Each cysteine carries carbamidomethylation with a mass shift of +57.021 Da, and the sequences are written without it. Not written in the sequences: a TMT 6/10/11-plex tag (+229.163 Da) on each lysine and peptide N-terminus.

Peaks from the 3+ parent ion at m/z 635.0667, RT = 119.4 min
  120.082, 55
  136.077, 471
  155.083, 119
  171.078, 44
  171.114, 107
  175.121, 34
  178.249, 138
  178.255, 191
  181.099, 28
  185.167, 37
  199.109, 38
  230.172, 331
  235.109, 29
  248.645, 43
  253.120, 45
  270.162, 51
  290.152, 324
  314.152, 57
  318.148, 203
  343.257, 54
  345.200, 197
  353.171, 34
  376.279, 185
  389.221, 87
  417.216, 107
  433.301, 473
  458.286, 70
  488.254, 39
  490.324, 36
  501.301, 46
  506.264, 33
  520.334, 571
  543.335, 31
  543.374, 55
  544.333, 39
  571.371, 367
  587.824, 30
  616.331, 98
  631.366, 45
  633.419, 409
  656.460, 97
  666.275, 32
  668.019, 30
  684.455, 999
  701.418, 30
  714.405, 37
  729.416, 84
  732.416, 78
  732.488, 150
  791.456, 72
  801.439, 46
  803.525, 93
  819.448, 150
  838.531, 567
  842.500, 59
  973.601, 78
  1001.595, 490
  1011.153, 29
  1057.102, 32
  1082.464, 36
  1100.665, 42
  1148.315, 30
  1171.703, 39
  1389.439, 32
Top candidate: N[+0.9840]LIIPGYVAVISGK, 99%
Monoisotopic mass: 1902.1596 Da
Matched intensity: 72%
Backbone bonds with an ion: 12 of 13
Taxon: Desulfitobacterium hafniense
Neutral mass: 1902.178 Da
Residues the ladder does not order: P5-G6
Identified fragments:
m/z 136.077: immonium Y
m/z 155.083: int PG
m/z 171.114: int VA
m/z 230.172: intact tag
m/z 318.148: int PGY
m/z 345.200: b1
m/z 376.279: y1
m/z 417.216: int PGYV
m/z 433.301: y2
m/z 458.286: b2
m/z 488.254: int PGYVA
m/z 520.334: y3
m/z 543.374: a3
m/z 571.371: b3
m/z 633.419: y4
m/z 656.460: a4
m/z 684.455: b4
m/z 732.488: y5
m/z 803.525: y6
m/z 838.531: b6
m/z 973.601: a7
m/z 1001.595: b7
m/z 1100.665: b8
m/z 1171.703: b9

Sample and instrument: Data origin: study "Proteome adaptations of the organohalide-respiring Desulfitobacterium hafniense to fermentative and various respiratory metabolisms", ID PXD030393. Sampled organism(s): Desulfitobacterium hafniense DCB-2. Proteolytic enzyme: trypsin. Instrument = Orbitrap Fusion Lumos; fragmentation = HCD.